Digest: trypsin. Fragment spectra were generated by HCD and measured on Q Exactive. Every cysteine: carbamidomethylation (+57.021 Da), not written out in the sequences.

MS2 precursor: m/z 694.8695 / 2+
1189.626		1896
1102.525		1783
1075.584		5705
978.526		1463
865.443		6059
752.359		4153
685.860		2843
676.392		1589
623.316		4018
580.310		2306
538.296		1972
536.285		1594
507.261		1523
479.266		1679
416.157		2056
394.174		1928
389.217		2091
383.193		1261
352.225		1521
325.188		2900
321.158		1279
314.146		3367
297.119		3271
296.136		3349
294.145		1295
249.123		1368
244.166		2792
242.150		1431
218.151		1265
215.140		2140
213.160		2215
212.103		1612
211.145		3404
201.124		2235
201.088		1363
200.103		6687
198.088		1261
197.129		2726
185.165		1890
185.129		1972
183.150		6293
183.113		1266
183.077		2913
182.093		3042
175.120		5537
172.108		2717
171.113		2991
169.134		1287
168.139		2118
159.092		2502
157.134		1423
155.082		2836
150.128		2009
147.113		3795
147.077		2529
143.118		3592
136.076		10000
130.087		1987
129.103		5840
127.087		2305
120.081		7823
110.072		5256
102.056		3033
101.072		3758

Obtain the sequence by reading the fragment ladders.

The precursor is at m/z 694.8695, its charge is 2+, and its neutral mass is 1387.724 Da.

y ions, from the C-terminus, starting at water plus a proton (19.018):
y1 147.113: +128.095 = K
y2 218.151: +71.038 = A
y4 389.217: +171.066 = possibly G + N
y5 536.285: +147.068 = F
y6 623.316: +87.031 = S
y7 752.359: +129.043 = E
y8 865.443: +113.084 = L/I
y9 978.526: +113.083 = L/I
y10 1075.584: +97.058 = P
y11 1189.626: +114.042 = N
Intact peptide (MH+) less the final y ion: 199.11 = possibly A + Q

Stepping through the b ions from the N-terminus, beginning from a proton (1.007):
b2 200.103: +199.096 = possibly A + Q
b3 314.146: +114.043 = N

These steps get as far as <199.096>NPLLESF<171.066>AK, leaving the gaps open. Read L as L or I.

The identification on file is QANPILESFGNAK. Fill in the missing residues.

QA accounts for the 199.096 gap (calc. 199.096).
GN accounts for the 171.066 gap (calc. 171.064).
The whole peptide comes to 1387.710 Da, against 1387.724 measured.

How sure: near certain, 99%
Interpreted peaks: 120.081 imm F, 200.103 b2, 183.150 int(PI-CO), 865.443 y8, 129.103 y1-H2O, 1075.584 y10, 752.359 y7, 623.316 y6, 147.113 y1, 101.072 a1, 211.145 int(PI), 314.146 b3, 296.136 b3-H2O, 297.119 b3-NH3, 182.093 b2-H2O, 102.056 imm E, 183.077 b2-NH3, 325.188 int(NPI), 685.860 p-H2O^2, 172.108 a2, 201.124 y2-NH3, 389.217 y4, 130.087 y1-NH3, 538.296 y10^2, 394.174 b4-NH3, 1189.626 y11, 212.103 int(NP), 536.285 y5, 507.261 b5-NH3, 978.526 y9, 218.151 y2